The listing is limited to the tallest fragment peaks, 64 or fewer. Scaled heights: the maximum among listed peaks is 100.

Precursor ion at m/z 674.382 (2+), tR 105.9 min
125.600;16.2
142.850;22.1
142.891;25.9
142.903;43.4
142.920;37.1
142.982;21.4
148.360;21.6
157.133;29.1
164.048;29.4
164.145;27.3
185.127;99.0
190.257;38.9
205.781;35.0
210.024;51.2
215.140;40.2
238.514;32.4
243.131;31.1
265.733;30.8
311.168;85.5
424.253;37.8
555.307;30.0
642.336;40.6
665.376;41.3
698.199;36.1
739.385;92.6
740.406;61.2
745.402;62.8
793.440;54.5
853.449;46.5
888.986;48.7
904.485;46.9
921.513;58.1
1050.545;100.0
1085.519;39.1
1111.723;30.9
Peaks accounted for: 311.168 [y_2 +C[+57.0215]K[+4.0251]] | 424.253 [y_3 +I] | 793.440 [y_6 +QQL] | 921.513 [y_7 +Q] | 1050.545 [y_8 +E] | 185.127 [b_2 +LA] | 555.307 [b_5 +LEQ] | 904.485 [y_7-17] | 157.133 [a_2] | 665.376 [parent-18^2]
Plausible peptides:
1) LALEQQQLIC[+57.0215]K[+4.0251] (0.99)
Mods: carbamidomethylation on C10 and a SILAC label on K11
Molecular formula: C58H98[2H]4N16O18S
Matched intensity: 38%
Cleavages seen: 6 of 10
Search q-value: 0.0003
Protein match: Calcium homeostasis endoplasmic reticulum protein (CHERP, Q8IWX8)
Protein's organism: Homo sapiens
Precursor neutral mass: 1346.749 Da

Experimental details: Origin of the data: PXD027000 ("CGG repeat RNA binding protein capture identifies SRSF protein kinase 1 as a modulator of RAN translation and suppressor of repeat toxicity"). The specimen is from Homo sapiens. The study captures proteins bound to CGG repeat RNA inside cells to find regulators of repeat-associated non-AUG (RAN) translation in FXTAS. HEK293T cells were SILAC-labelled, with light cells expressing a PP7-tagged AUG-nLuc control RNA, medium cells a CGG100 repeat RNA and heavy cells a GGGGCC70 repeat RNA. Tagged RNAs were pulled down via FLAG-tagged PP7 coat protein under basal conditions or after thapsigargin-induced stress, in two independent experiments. Sample conditions: strain: HEK293T; material: cells; extract: FLAG pull-down of PP7-tagged RNA. Protease: trypsin. Instrument: Orbitrap Fusion (fragmentation by HCD).